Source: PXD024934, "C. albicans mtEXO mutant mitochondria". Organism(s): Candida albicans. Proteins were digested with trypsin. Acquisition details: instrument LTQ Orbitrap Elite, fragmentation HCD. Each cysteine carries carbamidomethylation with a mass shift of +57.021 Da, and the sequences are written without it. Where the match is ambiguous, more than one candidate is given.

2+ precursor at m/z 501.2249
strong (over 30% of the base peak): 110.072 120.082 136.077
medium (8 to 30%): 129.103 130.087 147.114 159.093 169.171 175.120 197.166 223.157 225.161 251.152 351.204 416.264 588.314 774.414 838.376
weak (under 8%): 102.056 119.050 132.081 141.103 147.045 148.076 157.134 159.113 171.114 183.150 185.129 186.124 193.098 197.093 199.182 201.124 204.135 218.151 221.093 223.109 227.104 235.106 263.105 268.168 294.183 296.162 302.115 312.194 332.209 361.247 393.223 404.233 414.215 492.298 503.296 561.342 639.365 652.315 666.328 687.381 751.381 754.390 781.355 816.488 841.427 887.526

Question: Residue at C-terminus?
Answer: Lysine, i.e. K.

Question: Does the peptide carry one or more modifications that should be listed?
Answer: The answer is no.

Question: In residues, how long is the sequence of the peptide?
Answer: It contains 8 residues.

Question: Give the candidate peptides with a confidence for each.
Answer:
  YGDFDWAK: secure, 99%

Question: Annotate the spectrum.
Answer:
y1 147.114
y2 218.151
y3 404.233
y5 666.328
y6 781.355
y7 838.376
b2 221.093
y1-H2O 129.103
y1-NH3 130.087
y2-NH3 201.124
a2 193.098
imm F 120.082
imm Y 136.077
imm W 159.093

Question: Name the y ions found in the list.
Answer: y1, y2, y3, y5, y6 and y7.